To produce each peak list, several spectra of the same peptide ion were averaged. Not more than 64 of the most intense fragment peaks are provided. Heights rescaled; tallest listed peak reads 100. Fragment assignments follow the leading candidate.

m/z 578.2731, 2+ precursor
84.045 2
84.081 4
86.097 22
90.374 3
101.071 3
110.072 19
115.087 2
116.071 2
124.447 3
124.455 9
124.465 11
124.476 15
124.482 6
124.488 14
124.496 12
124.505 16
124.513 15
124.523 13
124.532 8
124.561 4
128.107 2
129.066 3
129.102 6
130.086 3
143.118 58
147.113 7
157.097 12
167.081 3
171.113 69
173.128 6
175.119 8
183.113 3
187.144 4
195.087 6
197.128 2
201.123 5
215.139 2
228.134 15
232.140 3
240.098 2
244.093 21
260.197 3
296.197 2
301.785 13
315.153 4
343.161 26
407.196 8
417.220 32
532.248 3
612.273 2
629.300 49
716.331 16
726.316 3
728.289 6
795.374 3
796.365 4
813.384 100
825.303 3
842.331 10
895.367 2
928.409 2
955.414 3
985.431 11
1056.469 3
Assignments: imm. Q-NH3 (84.045) | imm. Q (101.071) | internal AG (129.066) | a2 (143.118) | b2 (171.113) | y1 (175.119) | b3 (228.134) | y2 (232.140) | internal AGD (244.093) | y6^2+ (315.153) | b4 (343.161) | y8^2+ (407.196) | y4 (417.220) | y5 (532.248) | y6-NH3 (612.273) | y6 (629.300) | y7 (716.331) | y8-H2O (795.374) | y8 (813.384) | y9 (928.409) | y10 (985.431) | y11 (1056.469)
Match: VAGDPSPDGQGR, 0.99
Chemical formula: C46H74N16O19
Calculated monoisotopic mass: 1154.5316 Da
Protein: Proline--tRNA ligase (proS, P16659)
Position in protein: 391-402
Protein's organism: Escherichia coli
Residues the ladder does not order: G9-Q10

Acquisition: Sample from Escherichia coli. How were the ions fragmented? By HCD.